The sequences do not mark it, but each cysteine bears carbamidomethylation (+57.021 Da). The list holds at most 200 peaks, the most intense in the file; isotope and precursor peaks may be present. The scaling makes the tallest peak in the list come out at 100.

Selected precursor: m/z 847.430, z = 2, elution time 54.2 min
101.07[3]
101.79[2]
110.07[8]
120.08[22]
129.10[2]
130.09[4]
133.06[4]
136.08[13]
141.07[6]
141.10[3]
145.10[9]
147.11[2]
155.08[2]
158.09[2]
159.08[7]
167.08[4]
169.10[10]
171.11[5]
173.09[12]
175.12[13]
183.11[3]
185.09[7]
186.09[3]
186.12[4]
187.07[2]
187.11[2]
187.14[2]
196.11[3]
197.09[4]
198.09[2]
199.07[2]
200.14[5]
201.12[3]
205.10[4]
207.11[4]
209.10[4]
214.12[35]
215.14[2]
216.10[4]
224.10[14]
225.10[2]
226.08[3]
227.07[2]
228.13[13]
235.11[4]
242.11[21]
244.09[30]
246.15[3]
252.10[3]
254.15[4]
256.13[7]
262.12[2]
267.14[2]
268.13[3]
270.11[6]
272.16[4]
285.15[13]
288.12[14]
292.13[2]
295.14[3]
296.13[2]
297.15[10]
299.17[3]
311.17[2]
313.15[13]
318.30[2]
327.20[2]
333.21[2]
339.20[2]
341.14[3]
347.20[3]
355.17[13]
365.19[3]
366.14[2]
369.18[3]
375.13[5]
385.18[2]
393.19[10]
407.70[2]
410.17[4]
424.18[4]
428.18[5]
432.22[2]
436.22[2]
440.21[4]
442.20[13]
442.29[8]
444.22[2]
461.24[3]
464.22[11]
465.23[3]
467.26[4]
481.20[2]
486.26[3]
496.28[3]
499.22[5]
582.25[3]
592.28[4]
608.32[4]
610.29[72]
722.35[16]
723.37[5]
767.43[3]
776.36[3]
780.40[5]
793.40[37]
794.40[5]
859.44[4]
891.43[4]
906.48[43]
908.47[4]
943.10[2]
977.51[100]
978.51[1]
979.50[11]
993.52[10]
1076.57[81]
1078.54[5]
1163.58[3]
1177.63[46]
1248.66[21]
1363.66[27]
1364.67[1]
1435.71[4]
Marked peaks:
  175.12 y1
  246.15 y2
  347.20 y3
  461.24 y4
  608.32 y5
  722.35 y6
  793.40 y7
  906.48 y8
  977.51 y9
  1177.63 y11
  1248.66 y12
  159.08 b2
  158.09 y1-NH3
  444.22 y4-NH3
  776.36 y7-NH3
  141.07 b2-H2O
  242.11 b3-H2O
  313.15 b4-H2O
  428.18 b5-H2O
  499.22 b6-H2O
  145.10 int TA-CO
  155.08 int TA-H2O
  171.11 int VA
  173.09 int TA
  183.11 int TV-H2O
  186.09 int AN
  187.07 int AD
  198.09 int NT-H2O
  201.12 int TV
  216.10 int NT
  254.15 int ATV-H2O
  262.12 int NF
  270.11 int TAD-H2O
  272.16 int ATV
  288.12 int TAD
  299.17 int LAN
  120.08 imm. F
  794.40 y7 iso1
  978.51 y9 iso1
Match: GTTADATVALANFNTAR
Certainty: 99%
Modified residues: none
Matched intensity: 43%
Bond coverage: 12 of 16
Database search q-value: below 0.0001
Source protein: Uncharacterized protein (HMPREF9195_00522, A0AA87NUL4)
Order not fixed by the main ion series: G1-T2, T3-D5, T7-V8

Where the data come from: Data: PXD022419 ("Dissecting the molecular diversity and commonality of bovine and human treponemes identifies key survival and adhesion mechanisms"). Experimental condition: material: cell pellet. Digest: trypsin. Instrument = Q Exactive.